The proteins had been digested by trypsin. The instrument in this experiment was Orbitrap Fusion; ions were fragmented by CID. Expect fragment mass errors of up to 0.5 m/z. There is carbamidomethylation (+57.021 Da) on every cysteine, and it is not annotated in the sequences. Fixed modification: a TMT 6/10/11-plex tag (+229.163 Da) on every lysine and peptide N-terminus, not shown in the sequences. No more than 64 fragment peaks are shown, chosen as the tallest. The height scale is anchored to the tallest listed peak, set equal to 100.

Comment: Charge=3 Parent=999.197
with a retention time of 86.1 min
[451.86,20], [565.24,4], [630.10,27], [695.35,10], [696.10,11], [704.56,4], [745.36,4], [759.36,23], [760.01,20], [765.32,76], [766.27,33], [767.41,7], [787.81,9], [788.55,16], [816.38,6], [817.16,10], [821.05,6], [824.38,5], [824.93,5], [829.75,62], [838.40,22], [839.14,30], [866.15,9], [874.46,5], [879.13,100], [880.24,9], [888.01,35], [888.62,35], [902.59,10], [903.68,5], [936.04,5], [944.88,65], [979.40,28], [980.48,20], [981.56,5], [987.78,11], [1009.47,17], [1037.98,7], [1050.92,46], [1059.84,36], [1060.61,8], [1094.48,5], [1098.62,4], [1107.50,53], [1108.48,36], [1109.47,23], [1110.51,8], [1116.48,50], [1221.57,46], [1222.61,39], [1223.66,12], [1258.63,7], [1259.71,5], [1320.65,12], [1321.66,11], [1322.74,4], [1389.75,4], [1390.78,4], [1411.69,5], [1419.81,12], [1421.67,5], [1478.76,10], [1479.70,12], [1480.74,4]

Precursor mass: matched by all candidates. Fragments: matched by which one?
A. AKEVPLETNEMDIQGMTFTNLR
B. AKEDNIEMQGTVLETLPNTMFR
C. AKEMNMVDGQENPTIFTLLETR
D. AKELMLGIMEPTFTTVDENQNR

Which one? B, AKEDNIEMQGTVLETLPNTMFR. Series b and y, matched ions: 2 for A, 23 for B, 4 for C and 5 for D.

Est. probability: 0.99
Ions assigned:
- 451.86: b4^2
- 565.24: b6^2
- 630.10: b7^2
- 695.35: b8^2
- 759.36: b9^2 or a3
- 765.32: y6
- 766.27: y6 13C
- 787.81: b10^2
- 838.40: b11^2
- 874.46: a4
- 879.13: b12-18^2
- 888.01: b12^2
- 902.59: b4
- 903.68: b4 13C
- 944.88: b13^2
- 979.40: y8
- 980.48: y8 13C
- 1009.47: b14^2
- 1059.84: b15^2
- 1116.48: b16^2
- 1221.57: y10
- 1222.61: y10 13C
- 1258.63: b7
- 1259.71: b7 13C
- 1320.65: y11
- 1321.66: y11 13C
- 1389.75: b8
- 1390.78: b8 13C
- 1421.67: y12
- 1478.76: y13